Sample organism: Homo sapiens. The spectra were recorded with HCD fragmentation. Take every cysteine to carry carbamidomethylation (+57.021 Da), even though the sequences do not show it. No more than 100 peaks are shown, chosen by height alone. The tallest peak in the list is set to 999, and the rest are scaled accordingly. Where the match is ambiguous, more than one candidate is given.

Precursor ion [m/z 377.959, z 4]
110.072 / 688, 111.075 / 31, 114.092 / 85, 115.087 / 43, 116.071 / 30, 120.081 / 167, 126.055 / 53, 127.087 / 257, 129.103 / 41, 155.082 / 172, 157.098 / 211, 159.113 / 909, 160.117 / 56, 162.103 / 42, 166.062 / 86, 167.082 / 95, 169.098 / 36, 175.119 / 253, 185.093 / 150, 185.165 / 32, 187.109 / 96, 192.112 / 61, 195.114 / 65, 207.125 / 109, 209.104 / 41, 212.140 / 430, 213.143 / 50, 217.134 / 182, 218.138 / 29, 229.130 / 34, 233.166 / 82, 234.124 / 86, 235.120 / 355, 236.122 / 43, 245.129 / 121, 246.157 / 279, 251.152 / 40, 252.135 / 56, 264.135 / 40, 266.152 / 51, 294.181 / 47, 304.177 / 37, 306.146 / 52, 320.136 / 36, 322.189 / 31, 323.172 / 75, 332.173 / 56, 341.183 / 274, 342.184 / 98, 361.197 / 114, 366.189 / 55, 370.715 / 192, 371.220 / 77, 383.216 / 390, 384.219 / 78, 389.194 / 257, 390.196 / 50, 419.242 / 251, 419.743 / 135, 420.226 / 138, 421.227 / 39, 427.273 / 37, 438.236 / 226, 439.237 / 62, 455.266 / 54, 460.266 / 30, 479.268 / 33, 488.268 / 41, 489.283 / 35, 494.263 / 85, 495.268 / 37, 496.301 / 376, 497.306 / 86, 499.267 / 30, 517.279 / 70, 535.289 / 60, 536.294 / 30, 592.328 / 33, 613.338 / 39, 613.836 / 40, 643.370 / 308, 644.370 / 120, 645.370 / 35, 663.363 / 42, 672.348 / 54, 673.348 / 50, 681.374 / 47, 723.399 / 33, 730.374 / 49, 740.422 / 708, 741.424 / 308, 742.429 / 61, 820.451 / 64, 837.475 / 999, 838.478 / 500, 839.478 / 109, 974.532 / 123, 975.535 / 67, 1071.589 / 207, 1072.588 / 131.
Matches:
* PSVGPPHPPFLHAR | 99%
Modifications: none
Matched intensity: 87%
Protein match: Coiled-coil domain-containing protein 120 (CCDC120, Q96HB5)
Species: Homo sapiens
Neutral mass: 1507.807 Da
Ions assigned:
y7	837.48
int SV-CO	159.11
y6	740.42
imm(H)	110.07
y7 13C	838.48
y3	383.22
y4	496.30
int PH	235.12
y6 13C	741.42
y5	643.37
y2	246.16
b4	341.18
int GPPH	389.19
int GP-CO	127.09
y1	175.12
y7²⁺	419.24
b5	438.24
a2	157.10
y9	1071.59
y6²⁺	370.72
int PF-CO	217.13
int GP	155.08
imm(F)	120.08
b2	185.09
b5-H2O	420.23
y7²⁺ 13C	419.74
y9 13C	1072.59
y8	974.53
int PF	245.13
y5 13C	644.37
int PH-CO	207.13
y7 13C2	839.48
int PPF	342.18
int SV	187.11
b2-H2O	167.08
y4 13C	497.31
y3 13C	384.22
y6²⁺ 13C	371.22
b4-H2O	323.17
b6-H2O	517.28
y8 13C	975.54
int PP	195.11
y7-NH3	820.45
b5 13C	439.24
y6 13C2	742.43
y3²⁺	192.11
b6	535.29
int PPH	332.17
int GPP	252.14
int SV-CO 13C	160.12
y3-NH3	366.19
int PPFL	455.27
b7	672.35
b3-H2O	266.15
int PPHPPF	673.35
int GPPH 13C	390.20
int PH 13C	236.12
int PPFLHA	663.36
int HA	209.10
y11²⁺ 13C	613.84
int LH	251.15
b5-H2O 13C	421.23
y11²⁺	613.34
int SV-H2O	169.10
y5 13C2	645.37
y2-NH3	229.13
y6-NH3	723.40
int PPFLH	592.33
y5²⁺	322.19
imm(H) 13C	111.08
b6 13C	536.29
int PF-CO 13C	218.14